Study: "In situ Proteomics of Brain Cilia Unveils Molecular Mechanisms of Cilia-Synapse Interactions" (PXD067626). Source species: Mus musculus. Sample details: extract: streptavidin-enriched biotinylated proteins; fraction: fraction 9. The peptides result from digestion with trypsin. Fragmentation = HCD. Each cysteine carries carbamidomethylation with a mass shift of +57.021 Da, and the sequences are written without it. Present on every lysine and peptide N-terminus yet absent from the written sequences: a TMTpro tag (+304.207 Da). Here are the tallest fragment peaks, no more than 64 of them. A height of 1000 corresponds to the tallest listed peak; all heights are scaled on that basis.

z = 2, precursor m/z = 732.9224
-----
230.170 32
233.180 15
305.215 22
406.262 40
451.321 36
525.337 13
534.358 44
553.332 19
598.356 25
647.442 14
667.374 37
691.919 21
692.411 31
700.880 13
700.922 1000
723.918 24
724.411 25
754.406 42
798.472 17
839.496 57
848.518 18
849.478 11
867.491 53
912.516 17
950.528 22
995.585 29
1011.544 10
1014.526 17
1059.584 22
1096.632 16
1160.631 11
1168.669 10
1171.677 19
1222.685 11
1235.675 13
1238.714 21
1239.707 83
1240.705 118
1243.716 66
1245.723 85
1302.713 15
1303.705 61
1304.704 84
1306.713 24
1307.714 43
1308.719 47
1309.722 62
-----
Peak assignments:
305.215	cleaved tag
406.262	b1
451.321	y1
525.337	a2
534.358	y2-CH4SO
553.332	b2
598.356	y2
647.442	y3-CH4SO
667.374	b3
700.922	precursor-CH4SO++
723.918	precursor-H2O++
724.411	precursor-NH3++
754.406	b4
798.472	y4
839.496	a5
848.518	y5-CH4SO
849.478	b5-H2O
867.491	b5
912.516	y5
950.528	b6-CH4SO
995.585	y6-CH4SO
1014.526	b6
1059.584	y6
What it could be:
  TFNSIM(ox)K | very strong
Modifications: oxidation on M6 | Bond coverage: 6 of 6 | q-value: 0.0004 | Observed mass: 1463.830 Da | Specificity: one end was not made by the enzyme | Residues the ladder does not order: none